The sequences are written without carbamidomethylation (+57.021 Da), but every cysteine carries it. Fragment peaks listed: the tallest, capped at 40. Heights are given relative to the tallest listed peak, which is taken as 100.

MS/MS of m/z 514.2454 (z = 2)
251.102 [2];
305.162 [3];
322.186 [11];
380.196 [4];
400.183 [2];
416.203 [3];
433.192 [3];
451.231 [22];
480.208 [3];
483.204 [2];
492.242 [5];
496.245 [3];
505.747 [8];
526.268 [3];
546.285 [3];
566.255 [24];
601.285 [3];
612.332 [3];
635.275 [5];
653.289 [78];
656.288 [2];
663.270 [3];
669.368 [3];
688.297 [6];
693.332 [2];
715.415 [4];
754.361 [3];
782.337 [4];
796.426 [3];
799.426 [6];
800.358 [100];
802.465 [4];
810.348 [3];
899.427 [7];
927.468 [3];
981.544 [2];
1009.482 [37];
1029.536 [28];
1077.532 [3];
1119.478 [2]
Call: QVFSDEFR, probability 99%
Mods: none; Molecular formula: C46H66N12O15; Calculated mass: 1026.4771 Da; Mass error: -0.8 ppm; Matched intensity: 62%; Protein match: tRNA(Ile)-lysidine synthase (tilS, A0A1M5PZZ2); Residues: 318-325; Protein's organism: Flavobacterium johnsoniae; Observed mass: 1026.476 Da; Order not fixed by the main ion series: F7-R8
Peak identities:
- 305.162: y2-NH3
- 322.186: y2
- 451.231: y3
- 566.255: y4
- 635.275: y5-H2O
- 653.289: y5
- 688.297: b6-H2O
- 800.358: y6
- 899.427: y7

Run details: Taxon: Flavobacterium johnsoniae. Proteins were subjected to digestion with trypsin. Note that the instrument was timsTOF Pro.